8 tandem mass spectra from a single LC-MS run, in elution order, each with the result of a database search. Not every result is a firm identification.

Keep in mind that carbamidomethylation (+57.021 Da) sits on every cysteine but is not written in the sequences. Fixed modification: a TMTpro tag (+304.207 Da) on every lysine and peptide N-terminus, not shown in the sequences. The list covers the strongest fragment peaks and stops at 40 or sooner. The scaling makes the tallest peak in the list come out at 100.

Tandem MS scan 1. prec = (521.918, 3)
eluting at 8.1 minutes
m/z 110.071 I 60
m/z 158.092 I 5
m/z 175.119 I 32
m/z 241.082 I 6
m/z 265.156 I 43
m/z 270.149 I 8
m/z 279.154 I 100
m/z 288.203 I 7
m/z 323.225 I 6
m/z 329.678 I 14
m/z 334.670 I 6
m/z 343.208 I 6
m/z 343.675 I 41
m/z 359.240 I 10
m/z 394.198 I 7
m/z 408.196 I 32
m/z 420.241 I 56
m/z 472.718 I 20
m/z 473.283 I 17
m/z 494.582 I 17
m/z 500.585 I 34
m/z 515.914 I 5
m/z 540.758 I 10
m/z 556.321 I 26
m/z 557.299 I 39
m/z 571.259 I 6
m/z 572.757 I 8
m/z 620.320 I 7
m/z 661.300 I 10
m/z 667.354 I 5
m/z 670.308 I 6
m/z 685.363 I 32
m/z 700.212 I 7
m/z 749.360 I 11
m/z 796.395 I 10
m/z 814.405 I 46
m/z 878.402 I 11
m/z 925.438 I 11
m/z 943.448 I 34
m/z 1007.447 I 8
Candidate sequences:
- N(+0.98)HEEEM(+15.99)NALR (confidence 99%)
Modifications: deamidation on N1 and oxidation on M6; Matched intensity: 81%
Identified fragments: 110.071 [imm(H)]; 158.092 [y1-NH3]; 175.119 [y1]; 270.149 [b2-H2O 2+]; 279.154 [b2 2+]; 288.203 [y2]; 334.670 [b3-H2O 2+]; 343.675 [b3 2+]; 359.240 [y3]; 408.196 [b4 2+]; 420.241 [b1]; 472.718 [b5 2+]; 473.283 [y4]; 500.585 [prec-CH4SO 3+]; 515.914 [prec-H2O 3+]; 540.758 [y9-CH4SO 2+]; 556.321 [y5-CH4SO]; 557.299 [b2]; 572.757 [y9 2+]; 620.320 [y5]; 685.363 [y6-CH4SO]; 749.360 [y6]; 814.405 [y7-CH4SO]; 878.402 [y7]; 943.448 [y8-CH4SO]; 1007.447 [y8]

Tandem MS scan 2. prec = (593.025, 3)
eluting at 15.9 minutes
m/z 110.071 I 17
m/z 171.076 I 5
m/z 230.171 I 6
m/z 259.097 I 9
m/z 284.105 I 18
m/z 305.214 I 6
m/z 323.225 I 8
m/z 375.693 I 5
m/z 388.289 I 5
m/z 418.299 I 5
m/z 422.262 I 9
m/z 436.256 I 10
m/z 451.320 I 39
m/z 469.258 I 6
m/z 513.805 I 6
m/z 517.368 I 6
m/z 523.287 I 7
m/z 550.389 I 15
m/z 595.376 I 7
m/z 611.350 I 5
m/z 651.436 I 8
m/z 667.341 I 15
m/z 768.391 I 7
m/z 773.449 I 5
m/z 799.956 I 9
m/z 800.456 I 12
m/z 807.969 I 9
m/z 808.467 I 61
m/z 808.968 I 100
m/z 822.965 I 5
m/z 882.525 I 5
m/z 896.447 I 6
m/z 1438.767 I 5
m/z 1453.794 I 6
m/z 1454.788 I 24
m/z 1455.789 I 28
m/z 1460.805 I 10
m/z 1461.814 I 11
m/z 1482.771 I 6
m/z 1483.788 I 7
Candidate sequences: no reliable match

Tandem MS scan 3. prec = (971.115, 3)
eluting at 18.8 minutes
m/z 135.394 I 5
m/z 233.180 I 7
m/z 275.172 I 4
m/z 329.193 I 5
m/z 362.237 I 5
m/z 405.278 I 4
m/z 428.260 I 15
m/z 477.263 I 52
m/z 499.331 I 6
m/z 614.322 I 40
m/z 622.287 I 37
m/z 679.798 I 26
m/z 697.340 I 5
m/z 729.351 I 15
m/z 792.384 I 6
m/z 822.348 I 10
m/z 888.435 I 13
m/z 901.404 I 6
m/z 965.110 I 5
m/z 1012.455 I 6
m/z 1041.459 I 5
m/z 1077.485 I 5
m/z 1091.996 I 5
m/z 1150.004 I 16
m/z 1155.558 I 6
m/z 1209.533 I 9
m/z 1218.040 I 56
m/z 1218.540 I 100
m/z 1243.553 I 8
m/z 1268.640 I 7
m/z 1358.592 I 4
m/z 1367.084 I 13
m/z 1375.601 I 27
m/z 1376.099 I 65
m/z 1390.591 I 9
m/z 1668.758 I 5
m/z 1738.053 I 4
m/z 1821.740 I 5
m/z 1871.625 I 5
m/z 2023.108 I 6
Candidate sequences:
- GDP(+15.99)GPSGPP(+15.99)GIP(+15.99)GDDGERGDDGEVGPR (confidence 35%)
Identified fragments: 329.193 [y3]; 362.237 [b1]; 428.260 [y4]; 477.263 [b2]; 614.322 [y6]; 622.287 [y12 2+]; 679.798 [y13 2+]; 729.351 [y7]; 822.348 [y16 2+]; 888.435 [b7]; 901.404 [y9]; 965.110 [prec-H2O 3+]; 1012.455 [y20 2+]; 1091.996 [b20 2+]; 1155.558 [b10]; 1209.533 [y25-NH3 2+]; 1218.040 [y25 2+]; 1218.540 [y25 2+ iso1]; 1243.553 [y12]; 1268.640 [b11]; 1358.592 [y13]; 1668.758 [b15]

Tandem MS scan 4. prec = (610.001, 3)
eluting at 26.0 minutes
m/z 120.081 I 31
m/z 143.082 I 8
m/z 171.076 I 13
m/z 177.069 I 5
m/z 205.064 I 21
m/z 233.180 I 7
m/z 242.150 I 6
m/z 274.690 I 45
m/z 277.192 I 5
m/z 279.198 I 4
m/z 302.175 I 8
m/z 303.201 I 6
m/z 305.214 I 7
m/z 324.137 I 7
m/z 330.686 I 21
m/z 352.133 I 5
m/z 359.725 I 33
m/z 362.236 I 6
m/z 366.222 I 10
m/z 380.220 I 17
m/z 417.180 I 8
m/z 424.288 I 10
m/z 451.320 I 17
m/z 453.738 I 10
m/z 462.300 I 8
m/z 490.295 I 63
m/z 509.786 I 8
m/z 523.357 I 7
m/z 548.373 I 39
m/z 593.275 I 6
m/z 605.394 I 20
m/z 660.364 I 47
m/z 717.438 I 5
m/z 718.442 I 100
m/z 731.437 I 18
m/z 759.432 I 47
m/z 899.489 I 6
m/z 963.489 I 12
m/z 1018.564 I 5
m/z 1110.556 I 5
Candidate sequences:
- GQP(+15.99)GVM(+15.99)GFP(+15.99)GPK (confidence 75%)
Identified fragments: 120.081 [imm(F)]; 143.082 [internal-P(+15.99)G-CO]; 171.076 [internal-P(+15.99)G]; 177.069 [internal-M(+15.99)G-CO]; 205.064 [internal-M(+15.99)G]; 274.690 [y2 2+]; 303.201 [y3 2+]; 305.214 [tag ion]; 352.133 [internal-M(+15.99)GF]; 359.725 [y4 2+]; 362.236 [b1]; 417.180 [internal-P(+15.99)GVM(+15.99)]; 451.320 [y1]; 462.300 [a2]; 490.295 [b2]; 548.373 [y2]; 605.394 [y3]; 660.364 [b4]; 718.442 [y4]; 731.437 [a5]; 759.432 [b5]; 899.489 [b7-CH4SO]; 963.489 [b7]; 1110.556 [b8]

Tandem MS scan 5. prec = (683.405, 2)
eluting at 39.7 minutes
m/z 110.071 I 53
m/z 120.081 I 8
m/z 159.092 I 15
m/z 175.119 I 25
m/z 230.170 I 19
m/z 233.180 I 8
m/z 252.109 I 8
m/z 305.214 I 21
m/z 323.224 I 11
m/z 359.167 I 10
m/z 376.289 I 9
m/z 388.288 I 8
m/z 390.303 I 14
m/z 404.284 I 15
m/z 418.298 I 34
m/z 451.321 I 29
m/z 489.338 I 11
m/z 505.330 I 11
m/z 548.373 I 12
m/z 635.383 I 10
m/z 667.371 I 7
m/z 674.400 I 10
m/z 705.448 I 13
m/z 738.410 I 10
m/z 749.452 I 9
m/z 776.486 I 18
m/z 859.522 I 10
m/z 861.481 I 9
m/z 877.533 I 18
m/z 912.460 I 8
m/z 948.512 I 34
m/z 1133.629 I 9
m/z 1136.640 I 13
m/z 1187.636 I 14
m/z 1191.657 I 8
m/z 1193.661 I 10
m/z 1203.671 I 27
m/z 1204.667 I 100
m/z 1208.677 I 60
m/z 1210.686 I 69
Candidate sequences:
- LSSLATLNSR (confidence 75%)
Identified fragments: 175.119 [y1]; 305.214 [tag ion]; 359.167 [y3-NH3]; 390.303 [a1]; 418.298 [b1]; 505.330 [b2]; 674.400 [prec-H2O 2+]; 705.448 [b4]; 776.486 [b5]; 859.522 [b6-H2O]; 861.481 [y8]; 877.533 [b6]; 948.512 [y9]

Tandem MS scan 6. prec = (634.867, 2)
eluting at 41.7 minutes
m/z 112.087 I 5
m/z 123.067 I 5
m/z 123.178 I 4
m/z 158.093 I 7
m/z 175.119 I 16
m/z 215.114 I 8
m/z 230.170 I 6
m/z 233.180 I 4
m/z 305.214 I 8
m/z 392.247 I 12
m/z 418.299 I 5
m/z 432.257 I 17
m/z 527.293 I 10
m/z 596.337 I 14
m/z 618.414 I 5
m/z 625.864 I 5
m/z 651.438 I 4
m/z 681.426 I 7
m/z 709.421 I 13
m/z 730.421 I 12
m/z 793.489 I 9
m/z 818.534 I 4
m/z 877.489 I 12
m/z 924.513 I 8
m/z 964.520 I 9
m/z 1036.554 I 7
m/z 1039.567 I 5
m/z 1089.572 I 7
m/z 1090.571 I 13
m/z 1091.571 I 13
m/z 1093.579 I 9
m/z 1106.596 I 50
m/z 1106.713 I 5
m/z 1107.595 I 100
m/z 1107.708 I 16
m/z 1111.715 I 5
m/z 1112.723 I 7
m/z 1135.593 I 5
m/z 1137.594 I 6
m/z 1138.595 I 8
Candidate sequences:
- SFGLQSIGR (confidence 75%)
Identified fragments: 112.087 [imm(R-NH3)]; 158.093 [y1-NH3]; 175.119 [y1]; 215.114 [y2-NH3]; 305.214 [tag ion]; 392.247 [b1]; 432.257 [y4]; 596.337 [b3]; 625.864 [prec-H2O 2+]; 681.426 [a4]; 709.421 [b4]; 730.421 [y7]; 877.489 [y8]; 924.513 [b6]

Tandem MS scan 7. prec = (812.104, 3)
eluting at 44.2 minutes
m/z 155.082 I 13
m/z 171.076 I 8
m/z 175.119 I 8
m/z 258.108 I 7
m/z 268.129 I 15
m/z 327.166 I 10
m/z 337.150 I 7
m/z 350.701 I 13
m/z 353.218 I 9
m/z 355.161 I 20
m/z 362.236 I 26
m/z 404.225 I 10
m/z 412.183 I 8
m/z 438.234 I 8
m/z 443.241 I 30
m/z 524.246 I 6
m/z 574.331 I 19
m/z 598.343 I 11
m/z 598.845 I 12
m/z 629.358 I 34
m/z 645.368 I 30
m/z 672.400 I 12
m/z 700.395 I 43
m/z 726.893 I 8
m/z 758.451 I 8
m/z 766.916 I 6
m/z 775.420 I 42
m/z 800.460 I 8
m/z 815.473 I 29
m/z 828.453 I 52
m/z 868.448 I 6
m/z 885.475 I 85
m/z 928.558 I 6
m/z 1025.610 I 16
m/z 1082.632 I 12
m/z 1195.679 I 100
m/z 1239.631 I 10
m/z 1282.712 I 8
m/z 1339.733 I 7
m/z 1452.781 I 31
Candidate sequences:
- GPP(+15.99)GAQGPP(+15.99)GSP(+15.99)GPLGIAGLTGAR (confidence 70%)
Identified fragments: 155.082 [internal-GP]; 171.076 [internal-P(+15.99)G]; 175.119 [y1]; 258.108 [internal-P(+15.99)GS]; 268.129 [internal-PP(+15.99)G]; 355.161 [internal-PP(+15.99)GS]; 362.236 [b1]; 404.225 [y4]; 438.234 [internal-P(+15.99)GPLG]; 524.246 [internal-PP(+15.99)GAQG]; 574.331 [y6]; 598.343 [y13 2+]; 598.845 [y13 2+ iso1]; 629.358 [b4]; 645.368 [y7]; 672.400 [a5]; 700.395 [b5]; 726.893 [y16 2+]; 758.451 [y8]; 775.420 [y17 2+]; 800.460 [a6]; 815.473 [y9]; 828.453 [b6]; 868.448 [b7-NH3]; 885.475 [b7]; 928.558 [y10]; 1025.610 [y11]; 1082.632 [y12]; 1195.679 [y13]; 1239.631 [b11]; 1282.712 [y14]; 1339.733 [y15]; 1452.781 [y16]

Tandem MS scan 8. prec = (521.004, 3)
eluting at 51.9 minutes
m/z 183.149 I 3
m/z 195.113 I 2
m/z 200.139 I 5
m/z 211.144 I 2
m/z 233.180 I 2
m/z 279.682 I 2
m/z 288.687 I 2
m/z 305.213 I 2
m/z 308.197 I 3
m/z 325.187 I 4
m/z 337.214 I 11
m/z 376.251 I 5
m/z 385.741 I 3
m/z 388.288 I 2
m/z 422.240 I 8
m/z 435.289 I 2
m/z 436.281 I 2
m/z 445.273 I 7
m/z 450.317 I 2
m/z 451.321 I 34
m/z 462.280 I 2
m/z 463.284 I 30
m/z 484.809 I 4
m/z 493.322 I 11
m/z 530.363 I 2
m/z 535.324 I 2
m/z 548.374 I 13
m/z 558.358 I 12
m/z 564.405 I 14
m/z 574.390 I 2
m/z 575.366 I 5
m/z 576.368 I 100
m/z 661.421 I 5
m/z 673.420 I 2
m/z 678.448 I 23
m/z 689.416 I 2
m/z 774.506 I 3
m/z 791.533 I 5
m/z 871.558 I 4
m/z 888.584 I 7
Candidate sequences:
- ASLPPLNLK (confidence 99%)
Modifications: only the fixed ones; Matched intensity: 88%
Identified fragments: 183.149 [internal-LP-CO]; 195.113 [internal-PP]; 211.144 [internal-LP]; 305.213 [tag ion]; 308.197 [internal-LPP]; 325.187 [internal-PLN]; 376.251 [b1]; 422.240 [internal-PPLN]; 435.289 [a2]; 436.281 [y5-NH3 2+]; 445.273 [b2-H2O]; 451.321 [y1]; 463.284 [b2]; 484.809 [y6-NH3 2+]; 493.322 [y6 2+]; 535.324 [internal-PPLNL]; 548.374 [a3]; 558.358 [b3-H2O]; 564.405 [y2]; 576.368 [b3]; 661.421 [y3-NH3]; 673.420 [b4]; 678.448 [y3]; 774.506 [y4-NH3]; 791.533 [y4]; 871.558 [y5-NH3]; 888.584 [y5]

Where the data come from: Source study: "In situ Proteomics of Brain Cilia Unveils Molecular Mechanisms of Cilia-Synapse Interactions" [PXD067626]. Species of origin: Mus musculus. Experimental condition: extract: streptavidin-enriched biotinylated proteins; fraction: fraction 1. Proteins were digested with trypsin. The method of fragmentation was HCD.